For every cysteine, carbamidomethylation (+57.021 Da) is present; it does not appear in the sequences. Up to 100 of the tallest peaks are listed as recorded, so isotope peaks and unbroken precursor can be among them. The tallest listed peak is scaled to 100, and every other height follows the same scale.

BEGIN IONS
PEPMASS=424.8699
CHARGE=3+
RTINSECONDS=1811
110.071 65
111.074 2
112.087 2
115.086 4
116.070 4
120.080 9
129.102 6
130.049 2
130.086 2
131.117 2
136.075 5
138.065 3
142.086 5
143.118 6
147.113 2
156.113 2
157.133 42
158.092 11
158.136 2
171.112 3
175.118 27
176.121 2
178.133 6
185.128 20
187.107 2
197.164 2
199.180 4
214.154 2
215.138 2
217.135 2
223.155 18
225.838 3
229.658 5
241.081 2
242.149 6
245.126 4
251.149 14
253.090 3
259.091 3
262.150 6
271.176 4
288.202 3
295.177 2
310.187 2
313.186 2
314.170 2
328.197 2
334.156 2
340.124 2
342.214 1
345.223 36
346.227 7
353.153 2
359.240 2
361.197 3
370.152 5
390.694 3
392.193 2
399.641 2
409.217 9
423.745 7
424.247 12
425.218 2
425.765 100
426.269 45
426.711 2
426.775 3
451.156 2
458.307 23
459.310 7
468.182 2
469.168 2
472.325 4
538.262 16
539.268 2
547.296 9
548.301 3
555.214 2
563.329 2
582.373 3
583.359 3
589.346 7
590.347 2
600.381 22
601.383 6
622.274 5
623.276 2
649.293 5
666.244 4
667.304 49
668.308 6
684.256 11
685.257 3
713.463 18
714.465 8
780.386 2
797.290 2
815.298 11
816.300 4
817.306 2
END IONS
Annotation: y1 at 175.118, y2 at 288.202, y3 at 345.223, y4 at 458.307, y4++ at 229.658, y5 at 589.346, y5++ at 295.177, b3 at 353.153, b4 at 468.182, b5 at 555.214, b6 at 684.256, b7 at 815.298, y1-NH3 at 158.092, y2-NH3 at 271.176, y3-NH3 at 328.197, b4-NH3 at 451.156, b6-H2O at 666.244, b7-H2O at 797.290, b7-NH3++ at 399.641, internal-HDS at 340.124, internal-HDSE at 469.168, H immonium at 110.071, R-NH3 immonium at 112.087, H immonium isotope at 111.074, y1 isotope at 176.121, y3 isotope at 346.227, y4 isotope at 459.310, y5 isotope at 590.347, b6 isotope at 685.257, b7 isotope at 816.300, b7 2nd isotope at 817.306
Ranked matches:
1) NTHDSEMLGLR	almost certain
PTMs: none
Calculated monoisotopic mass: 1271.5928 Da
Intensity explained: 31%
Backbone bonds with an ion: 8 of 10
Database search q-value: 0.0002
Protein: Isoform 7 of Protein polybromo-1 (PBRM1, Q86U86-7)
Residues: 515-525
Precursor neutral mass: 1271.588 Da
Order taken from the database: N1-H3

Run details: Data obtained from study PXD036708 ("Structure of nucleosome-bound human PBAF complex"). Sample species: Homo sapiens. PBAF (expressed in Expi293F cells) mixed 1:1 with acetylated nucleosome plus ADP-BeF3, cross-linked with DSS, acetone precipitated, reduced, alkylated, trypsin digested, C18 desalted; EASY-nLC, Q Exactive DDA, pLink2 analysis. Sample conditions: strain: Expi293F; material: purified recombinant PBAF complex bound to acetylated nucleosome; treatment: DSS cross-linking with ADP-BeF3. The proteins had been digested by trypsin. Fragmentation by HCD; spectra measured on Q Exactive.